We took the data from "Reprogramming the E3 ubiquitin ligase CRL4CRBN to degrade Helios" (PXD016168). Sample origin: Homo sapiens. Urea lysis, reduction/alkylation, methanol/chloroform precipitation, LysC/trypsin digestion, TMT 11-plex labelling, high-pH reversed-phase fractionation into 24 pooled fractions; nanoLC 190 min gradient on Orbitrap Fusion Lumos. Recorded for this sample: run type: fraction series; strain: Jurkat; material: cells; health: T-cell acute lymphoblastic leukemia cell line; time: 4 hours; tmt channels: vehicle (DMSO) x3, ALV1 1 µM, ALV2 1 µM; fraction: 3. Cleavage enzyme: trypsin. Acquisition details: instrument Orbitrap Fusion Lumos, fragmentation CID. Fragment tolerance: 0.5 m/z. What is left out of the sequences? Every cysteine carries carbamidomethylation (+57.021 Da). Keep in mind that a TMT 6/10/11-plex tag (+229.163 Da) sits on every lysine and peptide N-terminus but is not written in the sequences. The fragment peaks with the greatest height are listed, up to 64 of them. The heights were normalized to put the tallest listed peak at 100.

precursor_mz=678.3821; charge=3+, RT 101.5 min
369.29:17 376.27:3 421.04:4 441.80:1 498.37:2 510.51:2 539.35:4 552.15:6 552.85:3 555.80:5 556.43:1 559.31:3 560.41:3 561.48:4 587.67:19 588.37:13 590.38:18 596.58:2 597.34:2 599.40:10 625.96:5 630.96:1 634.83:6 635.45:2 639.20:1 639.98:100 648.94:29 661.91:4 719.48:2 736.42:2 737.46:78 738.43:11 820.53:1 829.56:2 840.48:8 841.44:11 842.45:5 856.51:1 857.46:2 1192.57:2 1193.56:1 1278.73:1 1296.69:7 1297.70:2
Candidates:
#1 HSSLIDIDSVPTYK (confidence 0.99)
Elemental formula: C86[13C]8H151N19[15N]2O28 | Calculated mass: 2032.1247 Da | Share of listed intensity explained: 72% | Bonds covered: 6 of 13 | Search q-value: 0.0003 | Protein: RAS guanyl-releasing protein 2 (RASGRP2, Q7LDG7) | Position in protein: 115-128 | Organism: Homo sapiens | Observed mass: 2032.124 Da | Order taken from the database: H1-I7, P11-T12
Interpreted peaks: 639.98 (b10-H2O++), 737.46 (y4), 648.94 (b10++), 590.38 (b9-H2O++), 369.29 (y4++), 738.43 (y4 M+1), 599.40 (b9++), 1296.69 (b10), 555.80 (b8++), 539.35 (y2), 376.27 (y1), 829.56 (b13++), 1297.70 (b10 M+1), 498.37 (b7++), 719.48 (y4-H2O)